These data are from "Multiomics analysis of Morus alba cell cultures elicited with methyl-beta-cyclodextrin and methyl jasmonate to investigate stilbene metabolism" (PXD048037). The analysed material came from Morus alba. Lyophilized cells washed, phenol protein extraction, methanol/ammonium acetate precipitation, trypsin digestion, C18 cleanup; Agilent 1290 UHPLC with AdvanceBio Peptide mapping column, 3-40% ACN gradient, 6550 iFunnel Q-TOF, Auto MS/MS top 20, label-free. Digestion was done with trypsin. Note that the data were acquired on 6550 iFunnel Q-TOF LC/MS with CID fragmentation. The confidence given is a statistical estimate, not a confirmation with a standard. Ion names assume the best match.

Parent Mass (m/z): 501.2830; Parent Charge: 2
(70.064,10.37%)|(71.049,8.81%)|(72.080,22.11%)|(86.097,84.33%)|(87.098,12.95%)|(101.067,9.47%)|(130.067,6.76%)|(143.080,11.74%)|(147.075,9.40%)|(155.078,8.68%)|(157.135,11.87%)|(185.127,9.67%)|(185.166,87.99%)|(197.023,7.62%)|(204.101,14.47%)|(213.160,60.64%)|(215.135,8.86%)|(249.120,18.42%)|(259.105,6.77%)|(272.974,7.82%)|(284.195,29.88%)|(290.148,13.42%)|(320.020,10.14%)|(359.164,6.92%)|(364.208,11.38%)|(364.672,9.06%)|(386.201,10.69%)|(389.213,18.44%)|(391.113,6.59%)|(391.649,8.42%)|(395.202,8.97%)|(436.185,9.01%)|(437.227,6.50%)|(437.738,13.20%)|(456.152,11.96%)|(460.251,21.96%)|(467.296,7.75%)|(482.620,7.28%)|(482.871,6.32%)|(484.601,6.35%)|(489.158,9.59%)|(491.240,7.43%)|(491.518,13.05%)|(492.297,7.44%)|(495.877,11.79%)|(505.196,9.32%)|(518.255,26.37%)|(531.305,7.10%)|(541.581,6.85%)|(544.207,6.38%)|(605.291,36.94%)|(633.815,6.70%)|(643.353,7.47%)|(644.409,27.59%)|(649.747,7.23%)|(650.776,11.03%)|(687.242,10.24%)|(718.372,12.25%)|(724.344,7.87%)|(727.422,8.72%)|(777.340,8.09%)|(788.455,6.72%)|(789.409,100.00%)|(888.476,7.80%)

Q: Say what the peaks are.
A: 72.080 [immonium V], 86.097 [immonium L/I], 157.135 [int AI-CO], 185.127 [int AI], 185.166 [a2], 213.160 [b2], 284.195 [b3], 290.148 [y2], 386.201 [y7-H2O++], 395.202 [y7++], 518.255 [y4], 605.291 [y5], 718.372 [y6], 789.409 [y7], 888.476 [y8]

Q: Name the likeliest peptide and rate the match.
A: IVAISLDDR
How sure: 0.99